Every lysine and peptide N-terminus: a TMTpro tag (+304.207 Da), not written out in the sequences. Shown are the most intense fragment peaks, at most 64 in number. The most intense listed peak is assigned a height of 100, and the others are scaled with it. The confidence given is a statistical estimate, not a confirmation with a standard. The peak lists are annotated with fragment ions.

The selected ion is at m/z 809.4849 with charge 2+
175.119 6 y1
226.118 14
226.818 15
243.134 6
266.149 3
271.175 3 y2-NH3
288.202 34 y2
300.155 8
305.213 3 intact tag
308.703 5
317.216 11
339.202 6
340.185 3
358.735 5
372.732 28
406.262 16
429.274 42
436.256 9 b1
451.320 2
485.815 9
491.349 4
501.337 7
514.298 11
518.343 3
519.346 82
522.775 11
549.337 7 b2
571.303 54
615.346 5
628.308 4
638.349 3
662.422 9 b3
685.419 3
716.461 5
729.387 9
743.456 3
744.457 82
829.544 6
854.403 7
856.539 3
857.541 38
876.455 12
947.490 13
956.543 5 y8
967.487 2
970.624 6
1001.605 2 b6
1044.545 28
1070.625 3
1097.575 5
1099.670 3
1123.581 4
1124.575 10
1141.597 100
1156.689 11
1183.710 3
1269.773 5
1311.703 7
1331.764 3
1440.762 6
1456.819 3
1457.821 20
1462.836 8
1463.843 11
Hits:
#1 MILPLEITDLR 0.90
Theoretical neutral mass: 1616.9496 Da
Explained intensity: 9%
Source protein: Putative ATP-binding component of a transport system (yadG, Q6ML88)
Position in protein: 1-11
Taxon: Bdellovibrio bacteriovorus
Measured neutral mass: 1616.955 Da
Residues the ladder does not order: P4-E6, I7-D9

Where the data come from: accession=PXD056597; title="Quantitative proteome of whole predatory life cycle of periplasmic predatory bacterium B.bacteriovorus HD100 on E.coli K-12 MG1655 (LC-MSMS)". Source organism: Bdellovibrio bacteriovorus HD100. Experimental condition: strain: HD100 and K-12 MG1655; material: cell pellet; genotype: wild type; medium: Ca/HEPES buffer. Enzymatic digestion was performed using trypsin. Acquired on Orbitrap Fusion Lumos.